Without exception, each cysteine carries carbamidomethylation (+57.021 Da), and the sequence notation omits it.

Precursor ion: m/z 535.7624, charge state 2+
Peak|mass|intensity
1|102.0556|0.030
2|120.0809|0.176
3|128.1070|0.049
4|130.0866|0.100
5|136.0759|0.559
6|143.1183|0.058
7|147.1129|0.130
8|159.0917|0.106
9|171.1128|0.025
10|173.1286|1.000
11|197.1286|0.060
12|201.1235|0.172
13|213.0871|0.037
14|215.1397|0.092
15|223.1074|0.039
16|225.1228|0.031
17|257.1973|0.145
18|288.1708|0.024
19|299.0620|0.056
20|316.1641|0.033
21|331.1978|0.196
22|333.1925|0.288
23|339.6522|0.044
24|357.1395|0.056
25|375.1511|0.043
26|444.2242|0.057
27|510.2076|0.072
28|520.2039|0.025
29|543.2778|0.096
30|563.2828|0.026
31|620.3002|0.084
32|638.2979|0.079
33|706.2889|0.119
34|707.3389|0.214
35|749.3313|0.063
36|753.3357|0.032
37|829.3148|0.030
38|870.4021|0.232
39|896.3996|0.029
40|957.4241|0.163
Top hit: SLYSGTEWK 99%
Formula: C49H71N11O16 | Calculated mass: 1069.5080 Da | Precursor mass error: +2.1 ppm | Share of listed intensity explained: 63% | Bond coverage: 6 of 8 | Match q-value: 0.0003 | Observed mass: 1069.510 Da | Stretches of unproven order: S1-L2, T6-E7
Explained peaks: y1 (147.1129); y2 (333.1925); y4 (563.2828); y5 (620.3002); y6 (707.3389); y7 (870.4021); b2 (201.1235); y1-NH3 (130.0866); y2-NH3 (316.1641); y3-H2O (444.2242); a2 (173.1286); internal SGTE (375.1511); imm. E (102.0556); imm. Y (136.0759); imm. W (159.0917)

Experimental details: Peptides were produced with trypsin as the protease. Spectra were acquired on Q Exactive.